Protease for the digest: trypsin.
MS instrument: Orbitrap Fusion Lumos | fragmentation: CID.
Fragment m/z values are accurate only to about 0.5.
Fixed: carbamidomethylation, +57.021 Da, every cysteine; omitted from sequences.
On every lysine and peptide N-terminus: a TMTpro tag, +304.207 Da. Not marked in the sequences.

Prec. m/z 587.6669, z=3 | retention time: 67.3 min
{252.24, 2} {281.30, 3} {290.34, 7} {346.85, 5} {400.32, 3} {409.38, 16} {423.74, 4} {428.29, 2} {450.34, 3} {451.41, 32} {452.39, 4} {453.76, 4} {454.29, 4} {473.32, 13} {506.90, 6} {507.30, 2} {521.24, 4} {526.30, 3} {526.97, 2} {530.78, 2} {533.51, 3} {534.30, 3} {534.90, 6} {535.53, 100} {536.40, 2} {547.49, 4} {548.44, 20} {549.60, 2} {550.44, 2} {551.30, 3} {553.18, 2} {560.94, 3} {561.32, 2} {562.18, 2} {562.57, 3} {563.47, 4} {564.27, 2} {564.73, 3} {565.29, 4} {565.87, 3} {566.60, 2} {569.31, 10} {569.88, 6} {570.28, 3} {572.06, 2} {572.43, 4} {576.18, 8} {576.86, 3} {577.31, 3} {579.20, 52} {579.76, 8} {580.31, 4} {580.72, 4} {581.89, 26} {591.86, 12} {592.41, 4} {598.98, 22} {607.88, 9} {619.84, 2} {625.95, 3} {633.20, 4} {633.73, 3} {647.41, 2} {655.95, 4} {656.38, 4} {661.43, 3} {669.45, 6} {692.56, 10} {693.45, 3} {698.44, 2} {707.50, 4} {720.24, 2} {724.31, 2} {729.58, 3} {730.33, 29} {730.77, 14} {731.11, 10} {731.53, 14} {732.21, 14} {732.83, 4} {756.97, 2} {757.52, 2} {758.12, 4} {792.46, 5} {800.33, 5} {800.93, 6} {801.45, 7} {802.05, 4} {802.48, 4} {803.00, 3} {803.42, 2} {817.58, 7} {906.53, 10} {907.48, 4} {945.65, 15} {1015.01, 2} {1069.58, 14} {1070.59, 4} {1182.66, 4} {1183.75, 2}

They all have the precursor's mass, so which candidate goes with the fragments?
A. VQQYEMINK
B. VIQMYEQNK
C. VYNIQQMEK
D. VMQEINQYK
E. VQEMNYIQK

Option E.

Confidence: firm
Assigned peaks: y4^2+ = 428.29; y1 = 451.41; y1 isotope = 452.39; b6^2+ = 535.53; y2 = 579.20; p-H2O^3+ = 581.89; b7^2+ = 591.86; b3 = 661.43; y3 = 692.56; y3 isotope = 693.45; b4 = 792.46; b5 = 906.53; b5 isotope = 907.48; b6 = 1069.58; b6 isotope = 1070.59; b7 = 1182.66; b7 isotope = 1183.75